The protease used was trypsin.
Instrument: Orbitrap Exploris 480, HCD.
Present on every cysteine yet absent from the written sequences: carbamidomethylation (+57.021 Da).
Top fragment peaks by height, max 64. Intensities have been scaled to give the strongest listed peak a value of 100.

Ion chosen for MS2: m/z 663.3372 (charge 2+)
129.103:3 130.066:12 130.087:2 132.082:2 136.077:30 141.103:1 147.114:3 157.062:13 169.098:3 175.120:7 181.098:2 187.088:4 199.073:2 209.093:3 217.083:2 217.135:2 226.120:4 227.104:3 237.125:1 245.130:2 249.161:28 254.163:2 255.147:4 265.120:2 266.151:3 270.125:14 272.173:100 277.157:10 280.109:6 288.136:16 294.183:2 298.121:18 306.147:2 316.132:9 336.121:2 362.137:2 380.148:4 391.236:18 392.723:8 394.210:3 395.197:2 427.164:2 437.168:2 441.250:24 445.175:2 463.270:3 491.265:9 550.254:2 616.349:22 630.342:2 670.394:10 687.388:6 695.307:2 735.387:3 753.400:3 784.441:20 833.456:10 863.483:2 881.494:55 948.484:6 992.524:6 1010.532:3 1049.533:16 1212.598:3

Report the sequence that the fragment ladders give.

Precursor neutral mass is 1324.660 Da (m/z 663.3372, charge state 2+).

Start at 19.018 (water plus a proton) and follow the y series from the C-terminus:
y1 175.120: +156.102 = R
y2 272.173: +97.053 = P
y 670.394: +398.221 = a gap (residues unknown)
y 833.456: +163.062 = Y
y 948.484: +115.028 = D
y 1049.533: +101.049 = T
y 1212.598: +163.065 = Y
Delta (MH+ - last y): 113.07 = L/I

Together the steps give LYTDY[398.221]PR, with each open stretch written as its mass. I and L are not distinguished.

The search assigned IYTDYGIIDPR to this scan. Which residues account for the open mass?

- GIID: calculated 398.217, observed 398.221
Its calculated mass is 1324.666 Da, and the precursor gives 1324.660.

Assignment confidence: 0.99
Fragment assignments: y1 +R 175.120, y2 +P 272.173, y6 670.394, y7 +Y 833.456, y8 +D 948.484, y9 +T 1049.533, y10 +Y 1212.598, b2 +IY 277.157, y2-18 254.163, y2-17 255.147, b6-18 695.307, a2 249.161, internal DYG 336.121, internal YTD-18 362.137, internal YTD 380.148, internal TDYG 437.168, immonium Y 136.077